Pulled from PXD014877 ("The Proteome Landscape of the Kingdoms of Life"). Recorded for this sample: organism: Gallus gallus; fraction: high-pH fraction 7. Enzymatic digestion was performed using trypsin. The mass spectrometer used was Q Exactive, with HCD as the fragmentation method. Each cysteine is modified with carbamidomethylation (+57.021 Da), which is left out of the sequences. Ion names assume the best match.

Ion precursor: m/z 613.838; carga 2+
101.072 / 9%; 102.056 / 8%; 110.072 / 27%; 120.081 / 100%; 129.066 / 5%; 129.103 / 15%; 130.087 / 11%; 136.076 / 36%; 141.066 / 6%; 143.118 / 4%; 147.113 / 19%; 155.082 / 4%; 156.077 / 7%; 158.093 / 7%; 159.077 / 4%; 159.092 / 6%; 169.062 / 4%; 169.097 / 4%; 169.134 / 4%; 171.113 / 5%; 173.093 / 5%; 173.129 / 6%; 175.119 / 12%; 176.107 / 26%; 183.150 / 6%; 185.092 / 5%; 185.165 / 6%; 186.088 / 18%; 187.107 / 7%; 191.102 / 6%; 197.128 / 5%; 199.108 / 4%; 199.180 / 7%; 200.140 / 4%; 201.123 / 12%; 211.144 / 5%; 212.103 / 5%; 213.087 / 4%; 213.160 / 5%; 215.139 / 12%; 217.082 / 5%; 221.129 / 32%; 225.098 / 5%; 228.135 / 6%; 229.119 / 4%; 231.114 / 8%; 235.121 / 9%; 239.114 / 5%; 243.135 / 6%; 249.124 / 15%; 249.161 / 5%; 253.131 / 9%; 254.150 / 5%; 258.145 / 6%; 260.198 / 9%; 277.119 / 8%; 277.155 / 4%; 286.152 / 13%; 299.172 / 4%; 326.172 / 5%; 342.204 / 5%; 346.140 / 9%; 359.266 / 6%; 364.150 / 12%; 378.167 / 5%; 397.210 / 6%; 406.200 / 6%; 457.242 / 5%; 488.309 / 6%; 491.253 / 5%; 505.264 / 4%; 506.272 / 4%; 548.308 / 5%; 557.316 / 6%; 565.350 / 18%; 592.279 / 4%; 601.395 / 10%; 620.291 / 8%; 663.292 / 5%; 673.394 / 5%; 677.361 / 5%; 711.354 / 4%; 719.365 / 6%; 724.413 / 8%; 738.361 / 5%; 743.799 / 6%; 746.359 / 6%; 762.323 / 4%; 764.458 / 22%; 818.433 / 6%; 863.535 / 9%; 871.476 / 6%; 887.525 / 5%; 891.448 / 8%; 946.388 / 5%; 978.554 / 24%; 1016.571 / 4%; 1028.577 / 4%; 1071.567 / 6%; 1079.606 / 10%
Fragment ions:
- 147.11: y1 +K
- 260.20: y2 +I
- 359.27: y3 +V
- 488.31: y4 +E
- 601.40: y5 +I
- 764.46: y6 +Y
- 863.54: y7 +V
- 978.55: y8 +D
- 1079.61: y9 +T
- 249.12: b2 +FT
- 364.15: b3 +D
- 129.10: y1-H2O
- 130.09: y1-NH3
- 231.11: b2-H2O
- 346.14: b3-H2O
- 221.13: a2
- 342.20: internal IEV
- 378.17: internal DVY
- 406.20: internal YIE
- 491.25: internal DVYI
- 505.26: internal VYIE
- 102.06: imm(E)
- 120.08: imm(F)
- 136.08: imm(Y)
Sequence: FTDVYIEVIK - secure, 99%
Formula: C59H91N11O17 | Monoisotopic mass: 1225.6594 Da | Matched intensity: 43% | Bonds covered: 9 of 9 | Source protein: Atypical kinase COQ8A, mitochondrial (COQ8A, F1NGM2) | Taxon: Gallus gallus